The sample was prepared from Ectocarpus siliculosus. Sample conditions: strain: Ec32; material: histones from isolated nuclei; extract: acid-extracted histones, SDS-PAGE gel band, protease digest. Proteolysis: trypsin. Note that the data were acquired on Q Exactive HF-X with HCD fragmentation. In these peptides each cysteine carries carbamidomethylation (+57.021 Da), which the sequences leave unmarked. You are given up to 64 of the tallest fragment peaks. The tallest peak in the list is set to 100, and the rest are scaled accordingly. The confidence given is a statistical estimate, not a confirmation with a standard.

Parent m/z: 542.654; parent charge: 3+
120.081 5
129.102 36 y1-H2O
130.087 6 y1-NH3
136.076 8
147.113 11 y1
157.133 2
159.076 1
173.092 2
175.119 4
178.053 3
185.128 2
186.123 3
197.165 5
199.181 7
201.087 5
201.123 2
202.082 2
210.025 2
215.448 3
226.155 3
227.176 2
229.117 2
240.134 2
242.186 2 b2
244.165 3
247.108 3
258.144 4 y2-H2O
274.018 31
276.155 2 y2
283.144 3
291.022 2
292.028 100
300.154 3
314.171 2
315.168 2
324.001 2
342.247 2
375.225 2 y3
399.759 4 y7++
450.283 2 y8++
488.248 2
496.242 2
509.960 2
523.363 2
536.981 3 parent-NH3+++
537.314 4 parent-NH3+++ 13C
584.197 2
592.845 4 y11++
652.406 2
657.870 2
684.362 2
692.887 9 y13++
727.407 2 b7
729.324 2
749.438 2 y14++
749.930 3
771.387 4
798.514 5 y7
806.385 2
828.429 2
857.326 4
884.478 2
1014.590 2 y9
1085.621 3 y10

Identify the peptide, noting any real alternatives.
KIAEVADTPKVVVEK
Estimated confidence: 99%
Likely interfering peptide: NSLSSTFTTK/2 at m/z 543.28, with 202.08 b2; 315.17 b3; 684.36 y6; 771.39 y7; 884.48 y8